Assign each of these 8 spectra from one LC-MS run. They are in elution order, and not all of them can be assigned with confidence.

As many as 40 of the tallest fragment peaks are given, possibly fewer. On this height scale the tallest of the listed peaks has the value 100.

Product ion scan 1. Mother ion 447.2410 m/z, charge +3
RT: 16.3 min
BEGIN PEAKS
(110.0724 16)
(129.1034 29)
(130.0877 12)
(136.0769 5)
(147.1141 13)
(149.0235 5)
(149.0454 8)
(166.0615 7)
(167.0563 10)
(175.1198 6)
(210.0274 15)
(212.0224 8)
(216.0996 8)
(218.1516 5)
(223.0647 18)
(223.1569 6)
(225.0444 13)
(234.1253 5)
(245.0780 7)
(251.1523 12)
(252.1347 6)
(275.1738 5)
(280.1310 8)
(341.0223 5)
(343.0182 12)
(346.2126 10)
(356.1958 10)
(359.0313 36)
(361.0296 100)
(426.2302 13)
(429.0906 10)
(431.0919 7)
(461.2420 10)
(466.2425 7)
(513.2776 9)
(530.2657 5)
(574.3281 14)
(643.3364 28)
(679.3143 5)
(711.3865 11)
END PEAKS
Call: EK(cam)SQVHLDAGAK, unlikely, 35% / E(cam)KSQVHLDAGAK, unlikely, 25% / (cam)-EKSQVHLDAGAK, unlikely, 15%
Localization is not certain.
Marked peaks for the leading candidate: 129.1034 [y1-H2O], 110.0724 [imm. H], 574.3281 [y6], 147.1141 [y1], 130.0877 [y1-NH3], 711.3865 [y7], 346.2126 [y4], 461.2420 [y5], 356.1958 [y7^2], 513.2776 [y10^2], 218.1516 [y2], 275.1738 [y3], 530.2657 [b4]

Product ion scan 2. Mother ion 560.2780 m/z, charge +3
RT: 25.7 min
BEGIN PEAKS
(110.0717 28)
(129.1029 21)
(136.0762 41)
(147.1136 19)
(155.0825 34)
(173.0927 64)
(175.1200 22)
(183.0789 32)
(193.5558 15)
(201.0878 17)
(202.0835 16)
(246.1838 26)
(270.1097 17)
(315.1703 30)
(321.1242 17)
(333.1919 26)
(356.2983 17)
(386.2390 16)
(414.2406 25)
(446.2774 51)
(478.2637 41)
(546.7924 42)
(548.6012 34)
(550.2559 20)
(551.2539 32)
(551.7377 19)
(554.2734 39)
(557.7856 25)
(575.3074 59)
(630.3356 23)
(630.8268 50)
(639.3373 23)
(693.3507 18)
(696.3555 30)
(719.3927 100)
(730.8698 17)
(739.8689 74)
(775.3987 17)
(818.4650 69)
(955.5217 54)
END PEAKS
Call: EASNQGHHVC(cam)ILTGR, confident, 99%
Marked peaks: 719.3927 [y6], 739.8689 [y13^2], 818.4650 [y7], 173.0927 [a2], 575.3074 [y10^2], 955.5217 [y8], 446.2774 [y4], 630.8268 [y11-NH3^2], 546.7924 [y9^2], 478.2637 [y8^2], 554.2734 [precursor-H2O^3], 183.0789 [b2-H2O], 696.3555 [y12^2], 110.0717 [imm. H], 333.1919 [y3], 630.3356 [y11-H2O^2], 639.3373 [y11^2], 175.1200 [y1], 551.7377 [b10-H2O^2], 775.3987 [y14^2], 730.8698 [y13-H2O^2], 201.0878 [b2], 270.1097 [b3-H2O], 202.0835 [internal SN]

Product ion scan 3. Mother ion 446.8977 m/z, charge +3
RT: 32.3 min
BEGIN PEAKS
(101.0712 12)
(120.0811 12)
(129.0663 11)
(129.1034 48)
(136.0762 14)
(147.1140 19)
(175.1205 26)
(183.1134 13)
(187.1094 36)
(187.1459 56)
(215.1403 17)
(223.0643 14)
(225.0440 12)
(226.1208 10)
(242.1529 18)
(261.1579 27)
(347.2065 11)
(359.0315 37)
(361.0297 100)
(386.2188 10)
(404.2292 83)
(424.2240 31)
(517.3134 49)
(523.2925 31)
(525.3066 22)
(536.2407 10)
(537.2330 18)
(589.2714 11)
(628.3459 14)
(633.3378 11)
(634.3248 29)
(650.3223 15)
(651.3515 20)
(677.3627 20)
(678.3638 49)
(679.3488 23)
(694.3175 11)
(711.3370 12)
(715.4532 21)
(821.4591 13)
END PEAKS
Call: KDFSQ(deam)SQLGTAR, probable, 85%
Marked peaks: 404.2292 [y4], 517.3134 [y5], 175.1205 [y1], 628.3459 [y6-NH3], 120.0811 [imm. F], 101.0712 [imm. Q], 347.2065 [y3], 589.2714 [b5-H2O], 226.1208 [b2-H2O], 386.2188 [y4-H2O]

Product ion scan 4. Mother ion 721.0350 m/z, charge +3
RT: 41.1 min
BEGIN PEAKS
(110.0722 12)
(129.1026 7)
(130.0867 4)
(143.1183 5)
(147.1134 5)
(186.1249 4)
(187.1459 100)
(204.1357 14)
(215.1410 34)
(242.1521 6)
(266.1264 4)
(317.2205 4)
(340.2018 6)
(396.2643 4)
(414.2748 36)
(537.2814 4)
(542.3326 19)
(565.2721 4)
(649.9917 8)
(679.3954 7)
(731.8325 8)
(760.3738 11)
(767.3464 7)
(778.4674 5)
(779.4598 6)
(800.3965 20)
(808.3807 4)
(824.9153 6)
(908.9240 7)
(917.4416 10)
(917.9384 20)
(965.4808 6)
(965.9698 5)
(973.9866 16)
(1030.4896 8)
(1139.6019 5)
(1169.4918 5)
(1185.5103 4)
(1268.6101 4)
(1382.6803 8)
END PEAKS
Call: TIIGEGAHN(deam)QGTSDVHGAPLGK as its M+1 isotope, likely, 70% / TIIGEGAHNQ(deam)GTSDVHGAPLGK as its M+1 isotope, unlikely, 15%
Marked peaks for the leading candidate: 187.1459 [a2], 414.2748 [y4], 215.1410 [b2], 542.3326 [y6], 204.1357 [y2], 110.0722 [imm. H], 129.1026 [y1-H2O], 679.3954 [y7], 340.2018 [y7^2], 778.4674 [y8], 147.1134 [y1], 130.0867 [y1-NH3], 266.1264 [internal GAH], 317.2205 [y3], 396.2643 [y4-H2O], 186.1249 [y2-H2O]

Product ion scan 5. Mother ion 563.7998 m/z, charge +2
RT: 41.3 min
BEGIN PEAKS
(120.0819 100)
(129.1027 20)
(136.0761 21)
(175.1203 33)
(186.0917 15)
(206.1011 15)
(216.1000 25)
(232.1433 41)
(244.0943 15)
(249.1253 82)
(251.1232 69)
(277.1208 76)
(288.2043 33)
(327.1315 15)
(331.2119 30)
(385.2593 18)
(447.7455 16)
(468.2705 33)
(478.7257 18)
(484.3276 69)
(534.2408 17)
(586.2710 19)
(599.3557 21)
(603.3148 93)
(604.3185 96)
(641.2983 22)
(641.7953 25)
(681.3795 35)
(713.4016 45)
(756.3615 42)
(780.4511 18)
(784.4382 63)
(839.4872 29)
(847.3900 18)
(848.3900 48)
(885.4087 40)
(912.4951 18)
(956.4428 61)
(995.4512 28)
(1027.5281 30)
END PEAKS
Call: VDQANDVRPL, confident, 99%
Marked peaks: 484.3276 [y4], 784.4382 [y7], 713.4016 [y6], 1027.5281 [y9], 599.3557 [y5], 912.4951 [y8], 385.2593 [y3], 447.7455 [y8-H2O^2]

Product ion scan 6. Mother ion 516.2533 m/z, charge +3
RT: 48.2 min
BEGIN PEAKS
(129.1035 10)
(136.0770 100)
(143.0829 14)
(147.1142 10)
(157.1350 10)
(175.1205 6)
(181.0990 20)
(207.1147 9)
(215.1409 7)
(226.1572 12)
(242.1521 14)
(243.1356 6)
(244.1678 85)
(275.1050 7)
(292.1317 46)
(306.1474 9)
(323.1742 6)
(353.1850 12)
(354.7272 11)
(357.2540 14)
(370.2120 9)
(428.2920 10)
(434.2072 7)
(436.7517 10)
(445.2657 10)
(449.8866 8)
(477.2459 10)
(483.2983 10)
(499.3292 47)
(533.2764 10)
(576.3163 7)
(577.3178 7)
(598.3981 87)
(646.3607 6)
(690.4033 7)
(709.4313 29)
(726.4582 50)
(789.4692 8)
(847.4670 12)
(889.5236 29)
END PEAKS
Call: AGAPEDNNSHLFFK, possible, 40%
Marked peaks: 129.1035 [y1-H2O], 147.1142 [y1]

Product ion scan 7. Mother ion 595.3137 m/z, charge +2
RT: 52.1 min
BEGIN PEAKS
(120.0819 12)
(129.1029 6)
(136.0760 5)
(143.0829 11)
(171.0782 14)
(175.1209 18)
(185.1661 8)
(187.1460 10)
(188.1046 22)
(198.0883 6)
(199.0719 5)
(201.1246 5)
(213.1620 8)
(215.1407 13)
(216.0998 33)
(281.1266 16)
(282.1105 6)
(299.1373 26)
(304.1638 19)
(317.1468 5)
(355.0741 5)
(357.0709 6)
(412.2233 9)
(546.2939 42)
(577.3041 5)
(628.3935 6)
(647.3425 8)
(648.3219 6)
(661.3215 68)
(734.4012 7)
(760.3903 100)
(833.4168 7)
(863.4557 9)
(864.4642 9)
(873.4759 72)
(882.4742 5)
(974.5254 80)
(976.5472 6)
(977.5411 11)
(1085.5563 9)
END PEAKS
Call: NTTLVDLQ(deam)ER, confident, 98%
Marked peaks: 760.3903 [y6], 974.5254 [y8], 873.4759 [y7], 661.3215 [y5], 546.2939 [y4], 216.0998 [b2], 299.1373 [b3-H2O], 188.1046 [a2], 304.1638 [y2], 175.1209 [y1], 215.1407 [internal TL], 187.1460 [internal TL-CO], 412.2233 [b4-H2O], 213.1620 [internal LV], 185.1661 [internal LV-CO], 198.0883 [b2-H2O], 317.1468 [b3], 199.0719 [b2-NH3]

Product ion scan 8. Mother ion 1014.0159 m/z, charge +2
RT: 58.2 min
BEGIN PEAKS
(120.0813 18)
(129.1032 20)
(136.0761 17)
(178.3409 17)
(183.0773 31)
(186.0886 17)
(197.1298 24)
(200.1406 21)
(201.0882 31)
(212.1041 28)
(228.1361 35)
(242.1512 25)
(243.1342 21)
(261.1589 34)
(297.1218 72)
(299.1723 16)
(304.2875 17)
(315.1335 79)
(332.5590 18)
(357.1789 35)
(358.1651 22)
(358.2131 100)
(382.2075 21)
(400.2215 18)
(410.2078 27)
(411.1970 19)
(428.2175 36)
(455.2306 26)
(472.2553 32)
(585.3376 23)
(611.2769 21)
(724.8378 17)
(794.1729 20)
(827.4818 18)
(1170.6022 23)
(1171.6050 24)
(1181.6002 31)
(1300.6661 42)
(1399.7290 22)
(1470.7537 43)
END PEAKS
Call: EANLEAVEDLDLELNPNK as its M+1 isotope, probable, 90%
Marked peaks: 358.2131 [y3], 315.1335 [b3], 297.1218 [b3-H2O], 428.2175 [b4], 228.1361 [internal NL], 357.1789 [internal NLE], 261.1589 [y2], 472.2553 [y4], 183.0773 [b2-H2O], 201.0882 [b2], 212.1041 [internal NP], 410.2078 [b4-H2O], 455.2306 [y4-NH3], 1171.6050 [y10 isotope], 585.3376 [y5], 1170.6022 [y10], 358.1651 [internal EDL], 611.2769 [b6-NH3], 200.1406 [internal NL-CO], 243.1342 [internal LE], 129.1032 [y1-H2O], 411.1970 [b4-NH3], 827.4818 [y7], 400.2215 [a4], 186.0886 [internal AN], 299.1723 [internal ANL]

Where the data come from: Digestion of the proteins employed trypsin. Spectra from Orbitrap Fusion Lumos, fragmentation method HCD.